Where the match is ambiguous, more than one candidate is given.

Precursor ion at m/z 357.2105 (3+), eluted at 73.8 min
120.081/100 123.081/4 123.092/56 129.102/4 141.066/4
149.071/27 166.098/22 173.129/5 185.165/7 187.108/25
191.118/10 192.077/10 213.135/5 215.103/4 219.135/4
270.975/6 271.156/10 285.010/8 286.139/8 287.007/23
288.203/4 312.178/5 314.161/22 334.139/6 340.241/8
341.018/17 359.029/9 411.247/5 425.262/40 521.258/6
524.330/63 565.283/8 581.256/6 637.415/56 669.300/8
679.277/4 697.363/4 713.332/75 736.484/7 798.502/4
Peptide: FADVLVHRL
P(correct): 0.99
Calculated mass: 1068.6080 Da | Error: +1.5 ppm | Share of listed intensity explained: 47% | Backbone bonds with an ion: 5 of 8 | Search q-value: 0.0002 | Neutral mass: 1068.610 Da | Residues the ladder does not order: F1-D3, R8-L9
Annotation: 288.203 = y2; 425.262 = y3; 213.135 = y3²⁺; 524.330 = y4; 637.415 = y5; 736.484 = y6; 334.139 = b3; 191.118 = a2; 187.108 = internal-DV-CO; 215.103 = internal-DV; 286.139 = internal-ADV; 120.081 = imm. F

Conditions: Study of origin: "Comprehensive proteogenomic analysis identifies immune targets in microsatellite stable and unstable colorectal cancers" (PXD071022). The sample is from Homo sapiens. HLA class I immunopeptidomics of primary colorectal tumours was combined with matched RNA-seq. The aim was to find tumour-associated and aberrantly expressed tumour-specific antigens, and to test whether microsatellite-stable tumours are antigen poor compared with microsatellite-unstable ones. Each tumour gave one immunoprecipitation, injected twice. Sample conditions: material: primary tumor tissue (colon); clinical group: colorectal adenocarcinoma; extract: HLA class I peptides (W6/32 immunoprecipitation). The peptides were analyzed without enzymatic digestion. The mass spectrometer was Orbitrap Ascend.